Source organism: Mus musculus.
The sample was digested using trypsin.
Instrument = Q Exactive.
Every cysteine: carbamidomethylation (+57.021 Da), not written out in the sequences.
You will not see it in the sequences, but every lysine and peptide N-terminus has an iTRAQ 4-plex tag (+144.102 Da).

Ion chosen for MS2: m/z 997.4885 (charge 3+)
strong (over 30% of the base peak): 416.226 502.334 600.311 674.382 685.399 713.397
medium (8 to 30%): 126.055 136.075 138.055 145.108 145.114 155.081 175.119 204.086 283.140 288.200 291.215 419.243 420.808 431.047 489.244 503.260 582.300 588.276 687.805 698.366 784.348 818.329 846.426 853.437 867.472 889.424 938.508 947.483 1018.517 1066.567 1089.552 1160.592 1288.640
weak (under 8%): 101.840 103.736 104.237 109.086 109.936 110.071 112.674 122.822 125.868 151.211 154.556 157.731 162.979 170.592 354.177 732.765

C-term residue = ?
It is arginine (R).

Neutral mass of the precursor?
2989.444 Da, i.e. (m/z − 1.00728) × 3.

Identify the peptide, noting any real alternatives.
  VGDSPIPGAGAYADDTAGAAAATGDGDTLLR | near certain

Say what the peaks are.
713.397	b(6)
674.382	y(6)
502.334	y(4)
600.311	b(5)
685.399	a(6)
416.226	b(3)
175.119	y(1)
136.075	imm(Y)
503.260	b(4)
1089.552	y(11)
947.483	y(9)
1018.517	y(10)
1066.567	b(11)
1288.640	y(14)
582.300	b(5)-H2O
1160.592	y(12)
145.108	cleaved tag
938.508	b(9)
846.426	y(8)
867.472	b(8)
283.140	int(PGAG)
155.081	int(PG)
288.200	y(2)
354.177	int(PGAGA)